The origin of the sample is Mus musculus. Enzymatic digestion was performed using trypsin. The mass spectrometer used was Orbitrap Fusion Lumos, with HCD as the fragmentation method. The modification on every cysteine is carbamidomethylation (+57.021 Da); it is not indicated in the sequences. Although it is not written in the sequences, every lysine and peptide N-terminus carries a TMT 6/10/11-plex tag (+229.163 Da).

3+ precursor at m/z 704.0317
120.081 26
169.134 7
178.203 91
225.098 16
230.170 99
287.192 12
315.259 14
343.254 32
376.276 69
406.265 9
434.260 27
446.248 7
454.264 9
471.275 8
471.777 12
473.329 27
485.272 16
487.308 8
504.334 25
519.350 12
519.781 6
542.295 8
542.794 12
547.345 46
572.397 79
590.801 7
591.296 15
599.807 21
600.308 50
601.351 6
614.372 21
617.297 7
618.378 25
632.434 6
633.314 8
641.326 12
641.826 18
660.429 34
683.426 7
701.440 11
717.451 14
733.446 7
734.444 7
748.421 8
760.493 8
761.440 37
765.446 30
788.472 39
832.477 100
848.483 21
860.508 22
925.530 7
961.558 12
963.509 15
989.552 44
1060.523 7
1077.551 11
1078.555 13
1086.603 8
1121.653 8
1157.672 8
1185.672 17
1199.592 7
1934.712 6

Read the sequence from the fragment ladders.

Precursor record: m/z 704.0317 | charge 3+ | neutral mass 2109.073 Da.

y ladder, starting at 19.018 for water plus a proton, read from the C-terminus:
y1 376.276: +357.258 = K(+229.16)
y2 504.334: +128.058 = Q
y3 618.378: +114.044 = N
y4 765.446: +147.068 = F
Whole peptide (MH+) minus the last y ion: 1344.63 = a gap (residues unknown)

b ladder (N-terminus first), start = proton (1.007):
b1 287.192: +286.185 = G with the terminal +229.16
b2 434.260: +147.068 = F
b3 547.345: +113.085 = L/I
b4 660.429: +113.084 = L/I
b5 717.451: +57.022 = G
b6 832.477: +115.026 = D

Given the precursor mass, the b ion at 832.477 and the y ion at 765.446 break bonds that are 513.16 apart: a gap (residues unknown)

From these steps alone: GFLLGD{513.16}FNQK. Read L as L or I.

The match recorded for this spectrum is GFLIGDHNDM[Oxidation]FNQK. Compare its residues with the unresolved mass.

HNDM[Oxidation] accounts for the 513.16 gap (calc. 513.164).
The whole peptide comes to 2109.072 Da, against 2109.073 measured.

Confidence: very strong, 99%
Ions assigned:
120.081,imm. F
230.170,tag ion
287.192,b1
376.276,y1
406.265,a2
434.260,b2
485.272,b7(2+)
487.308,y2-17
504.334,y2
519.350,a3
542.295,b8(2+)
547.345,b3
590.801,b9-18(2+)
591.296,b9-17(2+)
599.807,b9(2+)
601.351,y3-17
618.378,y3
632.434,a4
660.429,b4
717.451,b5
748.421,y4-17
765.446,y4
832.477,b6
848.483,y5-64
963.509,y6-64
1077.551,y7-64
1078.555,y7-64 isotope